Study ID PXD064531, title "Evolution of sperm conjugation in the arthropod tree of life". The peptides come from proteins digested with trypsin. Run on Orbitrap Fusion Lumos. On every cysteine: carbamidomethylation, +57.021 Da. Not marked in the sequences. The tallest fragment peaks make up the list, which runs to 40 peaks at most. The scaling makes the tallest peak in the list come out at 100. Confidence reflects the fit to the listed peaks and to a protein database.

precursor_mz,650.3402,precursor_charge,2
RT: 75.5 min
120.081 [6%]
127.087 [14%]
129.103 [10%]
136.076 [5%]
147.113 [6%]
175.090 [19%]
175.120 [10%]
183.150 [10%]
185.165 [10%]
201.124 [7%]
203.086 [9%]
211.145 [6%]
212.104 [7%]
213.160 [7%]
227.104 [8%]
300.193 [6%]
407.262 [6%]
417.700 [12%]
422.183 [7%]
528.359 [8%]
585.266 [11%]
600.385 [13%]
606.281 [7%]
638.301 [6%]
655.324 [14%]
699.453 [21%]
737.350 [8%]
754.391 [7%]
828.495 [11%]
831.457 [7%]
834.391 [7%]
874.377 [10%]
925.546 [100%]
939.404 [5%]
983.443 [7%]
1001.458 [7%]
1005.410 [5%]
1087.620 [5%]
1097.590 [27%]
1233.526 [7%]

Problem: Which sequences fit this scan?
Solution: AMGDPEVQAILR
Certainty: high, 99%
Competing matches: none

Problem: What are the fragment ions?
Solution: a2 (175.090), y1 (175.120), b2 (203.086), PE internal (227.104), y5 (600.385), y6 (699.453), y7 (828.495), y8 (925.546), y10 (1097.590)

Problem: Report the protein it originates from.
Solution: Stress-induced-phosphoprotein 1 (g.37611, A0A1B6GVL5, Cuerna arida), residues 500 to 511.

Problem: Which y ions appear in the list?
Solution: y1, y5, y6, y7, y8 and y10.

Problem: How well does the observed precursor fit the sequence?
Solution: The calculated m/z comes out at 650.3399, for an error of +0.4 ppm.

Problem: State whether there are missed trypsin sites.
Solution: Count: 0.